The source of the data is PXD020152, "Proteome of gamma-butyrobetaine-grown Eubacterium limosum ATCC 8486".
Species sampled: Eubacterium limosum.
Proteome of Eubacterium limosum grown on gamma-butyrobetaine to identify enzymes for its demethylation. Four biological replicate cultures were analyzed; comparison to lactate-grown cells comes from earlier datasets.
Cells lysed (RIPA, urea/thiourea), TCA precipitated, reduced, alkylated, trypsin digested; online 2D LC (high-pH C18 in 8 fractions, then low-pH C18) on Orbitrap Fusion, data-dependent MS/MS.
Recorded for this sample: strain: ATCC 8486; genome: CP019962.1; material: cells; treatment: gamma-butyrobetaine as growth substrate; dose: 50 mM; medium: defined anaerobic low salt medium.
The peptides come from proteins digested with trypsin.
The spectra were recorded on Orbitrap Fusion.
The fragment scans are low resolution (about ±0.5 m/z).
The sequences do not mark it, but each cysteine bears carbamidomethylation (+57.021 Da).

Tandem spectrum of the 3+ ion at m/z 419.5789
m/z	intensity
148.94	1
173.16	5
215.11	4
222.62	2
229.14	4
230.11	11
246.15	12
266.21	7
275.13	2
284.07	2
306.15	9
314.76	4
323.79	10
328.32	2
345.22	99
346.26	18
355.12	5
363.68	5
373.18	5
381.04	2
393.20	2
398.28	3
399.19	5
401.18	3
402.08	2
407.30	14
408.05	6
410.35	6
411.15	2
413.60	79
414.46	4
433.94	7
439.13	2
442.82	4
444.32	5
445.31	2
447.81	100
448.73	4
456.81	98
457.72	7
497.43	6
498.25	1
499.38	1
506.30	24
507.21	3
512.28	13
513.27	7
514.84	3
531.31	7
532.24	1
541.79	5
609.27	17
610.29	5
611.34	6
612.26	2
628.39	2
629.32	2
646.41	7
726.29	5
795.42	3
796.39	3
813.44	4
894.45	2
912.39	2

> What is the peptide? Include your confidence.
IDAVIVDSVVAR (99%)

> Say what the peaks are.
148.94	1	none
173.16	5	none
215.11	4	none
222.62	2	y4++
229.14	4	none
230.11	11	none
246.15	12	y2
266.21	7	none
275.13	2	none
284.07	2	none
306.15	9	b6++
314.76	4	none
323.79	10	y6++
328.32	2	none
345.22	99	y3
346.26	18	none
355.12	5	none
363.68	5	b7++
373.18	5	y7++
381.04	2	none
393.20	2	none
398.28	3	none
399.19	5	b4
401.18	3	none
402.08	2	none
407.30	14	b8++
408.05	6	none
410.35	6	none
411.15	2	none
413.60	79	parent-H2O+++
414.46	4	none
433.94	7	none
439.13	2	none
442.82	4	none
444.32	5	y4
445.31	2	y4 M+1
447.81	100	b9-H2O++
448.73	4	none
456.81	98	b9++
457.72	7	none
497.43	6	none
498.25	1	none
499.38	1	none
506.30	24	none
507.21	3	none
512.28	13	b5
513.27	7	none
514.84	3	y10++
531.31	7	y5
532.24	1	y5 M+1
541.79	5	b11++
609.27	17	none
610.29	5	none
611.34	6	b6
612.26	2	b6 M+1
628.39	2	none
629.32	2	y6-NH3
646.41	7	y6
726.29	5	b7
795.42	3	b8-H2O
796.39	3	none
813.44	4	b8
894.45	2	none
912.39	2	none

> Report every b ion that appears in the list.
b4, b5, b6, b7, b8, b9 and b11.

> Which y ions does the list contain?
y2, y3, y4, y5, y6, y7 and y10.

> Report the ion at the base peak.
It is b9-H2O++ at m/z 447.81: the first 9 residues (IDAVIVDSV), charge 2+ after loss of water.